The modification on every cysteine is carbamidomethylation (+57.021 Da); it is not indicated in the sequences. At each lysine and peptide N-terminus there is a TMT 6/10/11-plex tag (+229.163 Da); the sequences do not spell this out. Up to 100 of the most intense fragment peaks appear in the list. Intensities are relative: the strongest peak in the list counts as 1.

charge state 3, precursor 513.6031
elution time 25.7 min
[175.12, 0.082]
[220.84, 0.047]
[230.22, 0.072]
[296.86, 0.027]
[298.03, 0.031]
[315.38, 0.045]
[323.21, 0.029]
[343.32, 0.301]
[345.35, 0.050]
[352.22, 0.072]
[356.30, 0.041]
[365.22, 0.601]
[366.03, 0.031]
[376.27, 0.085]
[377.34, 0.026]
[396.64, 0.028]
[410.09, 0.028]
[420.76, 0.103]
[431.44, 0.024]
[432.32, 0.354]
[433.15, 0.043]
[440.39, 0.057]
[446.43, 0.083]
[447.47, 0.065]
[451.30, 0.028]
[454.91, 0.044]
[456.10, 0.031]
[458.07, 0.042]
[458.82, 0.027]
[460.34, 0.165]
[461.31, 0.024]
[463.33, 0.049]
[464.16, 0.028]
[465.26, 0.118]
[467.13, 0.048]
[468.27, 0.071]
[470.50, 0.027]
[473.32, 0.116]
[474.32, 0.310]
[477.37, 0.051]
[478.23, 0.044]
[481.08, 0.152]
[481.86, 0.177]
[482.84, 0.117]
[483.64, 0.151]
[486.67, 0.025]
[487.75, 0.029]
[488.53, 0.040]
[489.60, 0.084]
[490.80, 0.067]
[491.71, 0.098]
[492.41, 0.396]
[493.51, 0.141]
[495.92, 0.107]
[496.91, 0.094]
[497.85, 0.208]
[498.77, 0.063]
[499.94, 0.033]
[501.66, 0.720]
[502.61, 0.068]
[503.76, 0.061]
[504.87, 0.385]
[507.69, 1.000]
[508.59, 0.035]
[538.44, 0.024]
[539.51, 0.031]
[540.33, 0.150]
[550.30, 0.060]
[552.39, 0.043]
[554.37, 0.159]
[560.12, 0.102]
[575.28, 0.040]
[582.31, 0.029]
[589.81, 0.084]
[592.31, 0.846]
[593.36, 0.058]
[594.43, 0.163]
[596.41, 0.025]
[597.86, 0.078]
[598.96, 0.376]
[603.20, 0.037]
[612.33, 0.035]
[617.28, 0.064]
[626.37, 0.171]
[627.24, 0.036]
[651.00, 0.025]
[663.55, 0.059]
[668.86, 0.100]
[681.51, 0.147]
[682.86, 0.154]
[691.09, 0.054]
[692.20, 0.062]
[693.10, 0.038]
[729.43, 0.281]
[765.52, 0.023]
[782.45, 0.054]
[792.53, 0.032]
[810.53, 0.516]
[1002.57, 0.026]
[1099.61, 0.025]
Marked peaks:
| m/z | ion |
|---|---|
| 175.12 | y1 +R |
| 345.35 | y3 +GI |
| 432.32 | y4 +S |
| 592.31 | y5 +C |
| 729.43 | y6 +H |
| 365.22 | y6 2+ |
| 473.32 | y8 2+ +SE |
| 1002.57 | y9 +G |
| 501.66 | y9 2+ |
| 1099.61 | y10 +P |
| 550.30 | y10 2+ |
| 598.96 | y11 2+ +P |
| 343.32 | b1 +L |
| 440.39 | b2 +P |
| 594.43 | b4 +PG |
| 681.51 | b5 +S |
| 810.53 | b6 +E |
| 474.32 | b7 2+ +H |
| 554.37 | b8 2+ +C |
| 597.86 | b9 2+ +S |
| 626.37 | b10 2+ +G |
| 682.86 | b11 2+ +I |
| 575.28 | y5-NH3 |
| 420.76 | y7-H2O 2+ |
| 792.53 | b6-H2O |
| 315.38 | a1 |
| 507.69 | parent-H2O 3+ |
| 433.15 | y4 M+1 |
| 593.36 | y5 M+1 |
Peptide call: LPPGSEHCSGIR (0.99)
Modifications: only the fixed ones
Molecular formula: C62[13C]4H108N19[15N]O20S
Matched intensity: 58%
Backbone bonds with an ion: 11 of 11
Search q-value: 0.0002
Protein: Nuclear pore membrane glycoprotein 210 (NUP210, Q8TEM1)
Residues: 598-609
Measured neutral mass: 1537.787 Da

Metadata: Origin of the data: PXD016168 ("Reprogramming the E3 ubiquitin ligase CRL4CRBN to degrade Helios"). Organism: Homo sapiens. Sample conditions: run type: fraction series; strain: Jurkat; material: cells; health: T-cell acute lymphoblastic leukemia cell line; time: 4 hours; tmt channels: vehicle (DMSO) x3, ALV1 1 µM, ALV2 1 µM; fraction: 18. Protease used: trypsin. Note that the data were acquired on Orbitrap Fusion Lumos with CID fragmentation. The fragment scans are low resolution (about ±0.5 m/z).